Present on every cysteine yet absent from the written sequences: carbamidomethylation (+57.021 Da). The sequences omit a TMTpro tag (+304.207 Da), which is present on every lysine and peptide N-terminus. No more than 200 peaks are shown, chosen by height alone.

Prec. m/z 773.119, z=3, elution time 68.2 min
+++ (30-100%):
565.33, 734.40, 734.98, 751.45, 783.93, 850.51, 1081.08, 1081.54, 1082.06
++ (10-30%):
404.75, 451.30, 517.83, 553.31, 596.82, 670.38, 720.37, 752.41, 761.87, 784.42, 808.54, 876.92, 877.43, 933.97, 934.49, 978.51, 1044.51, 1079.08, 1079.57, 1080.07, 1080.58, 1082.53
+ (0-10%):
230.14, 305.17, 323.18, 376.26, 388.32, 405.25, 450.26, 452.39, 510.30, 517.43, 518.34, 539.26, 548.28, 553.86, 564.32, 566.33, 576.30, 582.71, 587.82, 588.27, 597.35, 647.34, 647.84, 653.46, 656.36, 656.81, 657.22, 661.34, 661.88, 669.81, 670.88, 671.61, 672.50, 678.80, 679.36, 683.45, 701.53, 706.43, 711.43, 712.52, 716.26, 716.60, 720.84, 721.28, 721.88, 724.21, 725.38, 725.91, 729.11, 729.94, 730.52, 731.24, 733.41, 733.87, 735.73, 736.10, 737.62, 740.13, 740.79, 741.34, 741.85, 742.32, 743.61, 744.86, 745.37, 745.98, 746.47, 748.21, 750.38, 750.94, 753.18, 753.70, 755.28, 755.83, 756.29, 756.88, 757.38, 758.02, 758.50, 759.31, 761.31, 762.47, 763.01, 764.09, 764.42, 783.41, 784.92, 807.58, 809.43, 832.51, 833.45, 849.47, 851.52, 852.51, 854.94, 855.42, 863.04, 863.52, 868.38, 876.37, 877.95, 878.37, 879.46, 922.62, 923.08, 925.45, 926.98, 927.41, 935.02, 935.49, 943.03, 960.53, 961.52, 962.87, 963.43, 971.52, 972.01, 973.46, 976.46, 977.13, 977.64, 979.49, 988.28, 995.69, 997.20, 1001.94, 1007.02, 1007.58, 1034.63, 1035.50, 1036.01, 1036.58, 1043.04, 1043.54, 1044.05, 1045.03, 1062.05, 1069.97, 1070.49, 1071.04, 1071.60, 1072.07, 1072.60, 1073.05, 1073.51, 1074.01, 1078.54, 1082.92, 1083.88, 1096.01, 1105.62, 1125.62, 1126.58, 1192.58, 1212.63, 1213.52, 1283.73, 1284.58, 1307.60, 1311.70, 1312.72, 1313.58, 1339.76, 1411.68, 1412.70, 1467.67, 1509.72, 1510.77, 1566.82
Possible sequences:
1. AKPEASFQVWNK	99%
Modified residues: only the fixed ones | Theoretical neutral mass: 2316.3412 Da | Bond coverage: 10 of 11 | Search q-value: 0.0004 | Protein: Beta-galactoside alpha-2,6-sialyltransferase 1 (ST6GAL1, P15907) | Protein positions: 87-98 | Order taken from the database: P3-E4
Labelled peaks: 376.26 b1, 404.75 b2^2+, 451.30 y1, 452.39 y1 iso1, 517.83 b4^2+, 548.28 y2-17, 553.31 b5^2+, 565.33 y2, 566.33 y2 iso1, 596.82 b6^2+, 661.34 b7-18^2+, 670.38 b7^2+, 733.41 y3-18, 734.40 b8^2+, 751.45 y3, 752.41 y3 iso1, 783.93 b9^2+, 808.54 b2, 809.43 b2 iso1, 850.51 y4, 851.52 y4 iso1, 876.92 b10^2+, 934.49 b11^2+, 961.52 y5-17, 971.52 y11^2+, 978.51 y5, 979.49 y5 iso1, 1034.63 b4, 1035.50 b4 iso1, 1105.62 b5, 1125.62 y6, 1126.58 y6 iso1, 1212.63 y7, 1213.52 y7 iso1, 1283.73 y8, 1284.58 y8 iso1, 1339.76 b7, 1509.72 y10, 1510.77 y10 iso1, 1566.82 b9

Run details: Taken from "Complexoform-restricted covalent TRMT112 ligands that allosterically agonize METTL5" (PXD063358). The sample under study is from Homo sapiens. Experimental condition: strain: Ramos; material: cells; extract: streptavidin enrichment of probe-labelled proteins (protein-directed ABPP); method: TMT multiplex, MS3, Orbitrap; multiplexed conditions: DMSO or competitors FWG-1A, FWG-1B, FWG-2A, FWG-2B (50 µM, 3 h) followed by alkyne probes FWG-3A, FWG-3B, FWG-4A, FWG-4B (10 µM, 1 h); fraction: 10. The peptides come from proteins digested with trypsin. Tandem mass spectra were obtained by CID. The fragment scans are low resolution (about ±0.5 m/z).